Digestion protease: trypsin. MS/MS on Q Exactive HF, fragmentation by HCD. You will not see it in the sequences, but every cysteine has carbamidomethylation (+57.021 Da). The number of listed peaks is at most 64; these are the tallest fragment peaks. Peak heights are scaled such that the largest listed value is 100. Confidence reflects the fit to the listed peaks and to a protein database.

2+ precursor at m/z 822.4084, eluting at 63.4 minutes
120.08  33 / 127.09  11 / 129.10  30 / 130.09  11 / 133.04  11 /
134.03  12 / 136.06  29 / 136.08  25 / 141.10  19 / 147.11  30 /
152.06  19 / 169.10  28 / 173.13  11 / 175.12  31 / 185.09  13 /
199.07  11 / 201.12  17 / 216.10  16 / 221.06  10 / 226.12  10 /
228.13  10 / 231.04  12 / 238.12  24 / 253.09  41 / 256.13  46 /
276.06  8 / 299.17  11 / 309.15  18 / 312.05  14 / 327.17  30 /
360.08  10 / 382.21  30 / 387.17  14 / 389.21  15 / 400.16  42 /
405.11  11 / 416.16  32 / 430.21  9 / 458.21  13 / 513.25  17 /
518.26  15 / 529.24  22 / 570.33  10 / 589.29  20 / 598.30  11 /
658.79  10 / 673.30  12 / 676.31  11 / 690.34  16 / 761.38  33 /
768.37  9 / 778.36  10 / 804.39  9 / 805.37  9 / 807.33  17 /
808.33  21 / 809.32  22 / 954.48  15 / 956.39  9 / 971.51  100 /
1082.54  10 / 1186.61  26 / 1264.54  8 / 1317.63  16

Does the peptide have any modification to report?
No, there is none to report.

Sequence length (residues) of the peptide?
A total of 16 residues.

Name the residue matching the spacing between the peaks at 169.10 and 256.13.
Peak-to-peak difference 87.03; matches serine (S), residue mass 87.03.

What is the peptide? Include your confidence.
APSAMSQPIATAENQK
Certainty: 0.99

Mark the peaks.
129.10 y1-H2O, 130.09 y1-NH3, 141.10 a2, 147.11 y1, 169.10 b2, 185.09 int. PS, 216.10 int. SQ, 226.12 int. QP, 228.13 a3, 238.12 b3-H2O, 256.13 b3, 299.17 a4, 309.15 b4-H2O, 327.17 b4, 387.17 int. PSAM, 389.21 y3, 430.21 a5, 458.21 b5, 518.26 y4, 589.29 y5, 673.30 b7, 690.34 y6, 761.38 y7, 954.48 b10, 971.51 y9, 1082.54 y10-NH3, 1186.61 y11, 1317.63 y12

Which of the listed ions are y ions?
y1, y3, y4, y5, y6, y7, y9, y11 and y12.

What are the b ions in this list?
b2, b3, b4, b5, b7 and b10.